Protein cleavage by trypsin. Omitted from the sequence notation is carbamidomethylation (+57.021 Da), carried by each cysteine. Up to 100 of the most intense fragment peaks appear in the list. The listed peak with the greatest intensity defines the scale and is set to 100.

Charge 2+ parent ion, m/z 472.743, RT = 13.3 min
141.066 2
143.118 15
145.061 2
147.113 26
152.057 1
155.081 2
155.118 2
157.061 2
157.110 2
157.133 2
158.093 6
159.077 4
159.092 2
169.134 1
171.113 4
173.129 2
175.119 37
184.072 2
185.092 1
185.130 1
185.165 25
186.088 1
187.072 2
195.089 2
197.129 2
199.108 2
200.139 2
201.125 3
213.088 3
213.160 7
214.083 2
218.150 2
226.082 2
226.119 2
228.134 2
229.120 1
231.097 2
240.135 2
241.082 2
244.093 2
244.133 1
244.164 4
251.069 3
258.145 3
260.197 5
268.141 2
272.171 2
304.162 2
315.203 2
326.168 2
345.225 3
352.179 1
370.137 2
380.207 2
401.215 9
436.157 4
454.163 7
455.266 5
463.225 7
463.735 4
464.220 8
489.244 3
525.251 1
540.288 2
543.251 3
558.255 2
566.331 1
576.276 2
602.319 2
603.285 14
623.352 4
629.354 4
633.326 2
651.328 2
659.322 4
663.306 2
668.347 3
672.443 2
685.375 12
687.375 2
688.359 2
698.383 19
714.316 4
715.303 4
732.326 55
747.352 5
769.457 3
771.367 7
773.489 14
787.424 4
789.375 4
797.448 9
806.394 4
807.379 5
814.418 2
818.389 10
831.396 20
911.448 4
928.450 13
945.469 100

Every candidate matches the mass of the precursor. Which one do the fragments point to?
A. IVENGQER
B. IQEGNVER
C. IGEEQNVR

A fits best.

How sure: 0.99
Assigned peaks: y1-H2O at 157.110; y1-NH3 at 158.093; y1 at 175.119; a2 at 185.165; b2 at 213.160; y2 at 304.162; precursor-H2O²⁺ at 463.735; y4 at 489.244; y5 at 603.285; y6-H2O at 714.316; y6-NH3 at 715.303; y6 at 732.326; y7 at 831.396